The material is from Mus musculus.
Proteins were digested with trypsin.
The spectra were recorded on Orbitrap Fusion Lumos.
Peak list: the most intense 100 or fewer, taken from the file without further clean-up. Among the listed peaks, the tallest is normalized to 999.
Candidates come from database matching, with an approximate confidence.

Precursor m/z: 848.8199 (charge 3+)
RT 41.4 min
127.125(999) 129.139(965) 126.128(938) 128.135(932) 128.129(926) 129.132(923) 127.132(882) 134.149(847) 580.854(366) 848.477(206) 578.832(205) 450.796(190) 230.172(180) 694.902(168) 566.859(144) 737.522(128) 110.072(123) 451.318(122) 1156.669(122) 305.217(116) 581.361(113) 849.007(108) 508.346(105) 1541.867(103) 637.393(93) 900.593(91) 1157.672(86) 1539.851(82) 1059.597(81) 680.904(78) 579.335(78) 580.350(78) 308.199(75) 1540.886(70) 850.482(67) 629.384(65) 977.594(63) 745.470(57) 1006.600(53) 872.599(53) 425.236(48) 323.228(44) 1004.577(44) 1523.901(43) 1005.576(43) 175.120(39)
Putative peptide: (tmtpro)-K(tmtpro)YPYPMPPLPDEGK(tmtpro)
Probability correct: 0.99
Other possibilities: n/a
Mods: a TMTpro tag on the N-terminus, a TMTpro tag on K1 and a TMTpro tag on K14 | Elemental formula: C101[13C]21H189N19[15N]6O30S | Bonds covered: 10 of 13 | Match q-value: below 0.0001 | Species: Mus musculus
Fragment annotation: 451.318: y1+, 508.346: y2+, 637.393: y3+, 425.236: y5++, 1059.597: y7+, 1156.669: y8+, 578.832: y8++, 737.522: b1+, 900.593: b2+, 450.796: b2++, 580.854: b4++, 629.384: b5++, 694.902: b6++, 872.599: a2+, 308.199: int. PPL, 305.217: whole tag, 126.128: reporter, 127.125: reporter, 127.132: reporter, 128.129: reporter, 128.135: reporter, 129.132: reporter, 129.139: reporter, 134.149: reporter, 579.335: y8++ isotope, 581.361: b4++ isotope, 1157.672: y8+ isotope